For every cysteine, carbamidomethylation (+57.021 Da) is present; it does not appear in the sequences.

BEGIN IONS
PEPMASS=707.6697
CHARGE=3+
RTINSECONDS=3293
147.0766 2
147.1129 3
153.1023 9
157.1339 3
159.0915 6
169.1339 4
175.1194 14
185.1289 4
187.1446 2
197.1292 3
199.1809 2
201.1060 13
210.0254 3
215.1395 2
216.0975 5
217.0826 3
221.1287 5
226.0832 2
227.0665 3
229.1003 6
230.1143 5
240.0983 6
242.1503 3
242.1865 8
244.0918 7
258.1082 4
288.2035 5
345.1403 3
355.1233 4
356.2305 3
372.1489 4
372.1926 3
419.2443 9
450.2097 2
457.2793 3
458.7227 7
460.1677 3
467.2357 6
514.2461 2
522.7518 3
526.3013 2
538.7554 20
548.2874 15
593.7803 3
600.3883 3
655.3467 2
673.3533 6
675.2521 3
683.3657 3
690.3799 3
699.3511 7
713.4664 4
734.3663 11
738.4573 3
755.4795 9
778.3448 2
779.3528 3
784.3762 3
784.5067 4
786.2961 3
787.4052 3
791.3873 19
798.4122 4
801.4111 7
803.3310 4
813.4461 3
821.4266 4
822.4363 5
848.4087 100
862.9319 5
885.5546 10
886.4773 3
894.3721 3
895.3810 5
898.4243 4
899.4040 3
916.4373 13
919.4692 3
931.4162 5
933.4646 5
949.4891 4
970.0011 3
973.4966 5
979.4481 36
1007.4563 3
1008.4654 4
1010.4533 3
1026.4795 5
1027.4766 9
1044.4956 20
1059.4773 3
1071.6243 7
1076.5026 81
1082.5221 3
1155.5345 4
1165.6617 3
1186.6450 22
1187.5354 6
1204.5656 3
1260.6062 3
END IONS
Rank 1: LKNTSEQDQPMGGWEMIR selected as M+1
Assignment confidence: probable
Other possibilities: none found
Modified residues: none | Elemental formula: C89H142N26O30S2 | Theoretical neutral mass: 2118.9827 Da | Intensity explained: 67% | Bond coverage: 15 of 17
Ion assignments: 159.0915 is imm(W); 175.1194 is y_1; 201.1060 is PM-CO internal; 216.0975 is NT internal; 217.0826 is SE internal; 229.1003 is PM internal; 230.1143 is EQ-CO internal; 240.0983 is EQ-H2O internal; 242.1865 is b_2; 244.0918 is QD internal; 258.1082 is EQ internal; 288.2035 is y_2; 345.1403 is SEQ internal; 356.2305 is b_3; 372.1489 is QDQ internal; 419.2443 is y_3; 450.2097 is b_8-NH3^2; 457.2793 is b_4; 458.7227 is b_8^2; 460.1677 is SEQD internal; 522.7518 is b_9^2; 526.3013 is b_5-H2O; 538.7554 is y_9^2; 548.2874 is y_4; 593.7803 is y_10-H2O^2; 655.3467 is b_6-H2O; 673.3533 is b_6; 734.3663 is y_5; 778.3448 is b_14-NH3^2; 791.3873 is y_6; 801.4111 is b_7; 848.4087 is y_7; 898.4243 is b_8-H2O; 899.4040 is b_8-NH3; 916.4373 is b_8; 979.4481 is y_8; 1026.4795 is b_9-H2O; 1027.4766 is b_9-NH3; 1044.4956 is b_9; 1059.4773 is y_9-NH3; 1076.5026 is y_9; 1187.5354 is y_10-NH3; 1204.5656 is y_10

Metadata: The sample originates from Homo sapiens. Sample conditions: material: lung tissue; clinical group: lung adenocarcinoma tumor; method: nanoLC-MS/MS, Q Exactive Plus, data-dependent, label-free. Protease: trypsin. Fragmentation was done with HCD.